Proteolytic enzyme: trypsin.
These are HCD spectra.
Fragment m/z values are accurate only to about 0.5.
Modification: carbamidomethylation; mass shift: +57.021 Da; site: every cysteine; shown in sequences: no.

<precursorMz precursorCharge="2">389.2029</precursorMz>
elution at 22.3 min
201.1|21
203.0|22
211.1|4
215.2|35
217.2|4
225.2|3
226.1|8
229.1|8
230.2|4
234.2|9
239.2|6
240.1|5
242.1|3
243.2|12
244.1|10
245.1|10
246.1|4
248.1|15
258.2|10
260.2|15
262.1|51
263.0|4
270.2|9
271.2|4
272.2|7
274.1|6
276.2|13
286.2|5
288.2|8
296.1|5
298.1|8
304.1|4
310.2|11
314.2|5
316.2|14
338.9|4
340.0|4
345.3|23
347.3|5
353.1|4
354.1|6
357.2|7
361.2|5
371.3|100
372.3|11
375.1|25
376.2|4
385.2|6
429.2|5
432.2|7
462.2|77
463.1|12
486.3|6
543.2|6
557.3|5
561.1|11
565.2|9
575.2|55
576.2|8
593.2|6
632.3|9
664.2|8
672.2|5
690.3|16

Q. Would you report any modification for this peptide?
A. Negative.

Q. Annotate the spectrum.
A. 203.0 = b2; 245.1 = y2-NH3; 262.1 = y2; 298.1 = b3-H2O; 316.2 = b3; 357.2 = y3-H2O; 375.1 = y3; 376.2 = y3 isotope; 385.2 = b4-H2O; 462.2 = y4; 463.1 = y4 isotope; 557.3 = y5-H2O; 575.2 = y5; 576.2 = y5 isotope; 672.2 = y6-H2O; 690.3 = y6

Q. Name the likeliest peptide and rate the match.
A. SDISLDK - 99%

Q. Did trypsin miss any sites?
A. Missed sites: 0.

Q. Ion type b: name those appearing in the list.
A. b2 and b3.

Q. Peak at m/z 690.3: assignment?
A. The signal at m/z 690.3 corresponds to y6, namely the last 6 residues (DISLDK), charge 1+.

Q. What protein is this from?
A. Nucleotide-binding protein BSU11020 (yitK, O06746), residues 40 to 46.